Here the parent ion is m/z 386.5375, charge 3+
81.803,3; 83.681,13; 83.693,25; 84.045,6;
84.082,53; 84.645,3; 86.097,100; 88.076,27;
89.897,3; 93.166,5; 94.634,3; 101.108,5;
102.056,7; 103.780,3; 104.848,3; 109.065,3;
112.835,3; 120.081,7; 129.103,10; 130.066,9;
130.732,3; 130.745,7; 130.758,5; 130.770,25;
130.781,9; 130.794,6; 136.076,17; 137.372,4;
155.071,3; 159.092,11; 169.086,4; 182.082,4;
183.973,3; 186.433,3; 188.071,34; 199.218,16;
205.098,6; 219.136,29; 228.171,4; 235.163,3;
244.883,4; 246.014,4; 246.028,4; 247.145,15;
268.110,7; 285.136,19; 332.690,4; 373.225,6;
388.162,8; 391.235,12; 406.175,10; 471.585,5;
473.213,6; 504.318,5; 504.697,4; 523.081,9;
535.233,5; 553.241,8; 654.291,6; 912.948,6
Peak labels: 86.097 imm L/I | 84.082 imm K-NH3 | 136.076 imm Y | 391.235 b3 | 406.175 y3 | 388.162 y3-H2O | 553.241 y4 | 120.081 imm F | 373.225 b3-H2O | 473.213 int(TFHS) | 654.291 y5 | 504.318 b4 | 535.233 y4-H2O | 101.108 a1 | 182.082 y1 | 228.171 b2
Top candidate: KVYITFHSY - 99%
Mods: none
Monoisotopic mass: 1156.5917 Da
Intensity explained: 40%
Precursor neutral mass: 1156.591 Da

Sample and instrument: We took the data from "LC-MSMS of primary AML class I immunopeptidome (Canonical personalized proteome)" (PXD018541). The sample originates from Homo sapiens. Recorded for this sample: material: leukemic blasts; clinical group: acute myeloid leukemia; extract: MHC class I peptides. Protease digestion: not performed. The instrument in this experiment was Q Exactive HF.